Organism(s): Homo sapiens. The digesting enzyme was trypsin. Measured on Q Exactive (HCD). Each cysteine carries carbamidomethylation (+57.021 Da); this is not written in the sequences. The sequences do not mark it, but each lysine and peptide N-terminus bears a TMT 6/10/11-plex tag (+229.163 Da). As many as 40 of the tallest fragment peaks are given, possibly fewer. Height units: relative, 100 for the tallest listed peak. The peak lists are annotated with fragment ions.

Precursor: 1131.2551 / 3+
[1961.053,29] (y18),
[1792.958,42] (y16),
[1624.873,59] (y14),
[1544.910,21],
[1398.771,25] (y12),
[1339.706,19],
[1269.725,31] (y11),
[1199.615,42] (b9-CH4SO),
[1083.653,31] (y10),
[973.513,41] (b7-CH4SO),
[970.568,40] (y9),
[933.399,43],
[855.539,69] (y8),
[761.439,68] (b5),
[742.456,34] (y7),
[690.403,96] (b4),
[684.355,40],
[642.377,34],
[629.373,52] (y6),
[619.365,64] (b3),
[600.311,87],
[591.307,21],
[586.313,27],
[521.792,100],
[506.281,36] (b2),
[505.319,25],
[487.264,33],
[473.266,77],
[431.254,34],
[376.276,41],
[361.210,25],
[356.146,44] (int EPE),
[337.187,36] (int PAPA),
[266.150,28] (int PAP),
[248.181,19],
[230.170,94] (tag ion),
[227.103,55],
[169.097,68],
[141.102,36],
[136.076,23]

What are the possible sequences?
EFLAAM(ox)EPEPAPAPAPEEWLDILGNGLLR
Posterior probability: 0.99
Could also be: none

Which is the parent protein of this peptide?
Peptidyl-prolyl cis-trans isomerase FKBP8 (FKBP8, Q14318), residues 75 to 103.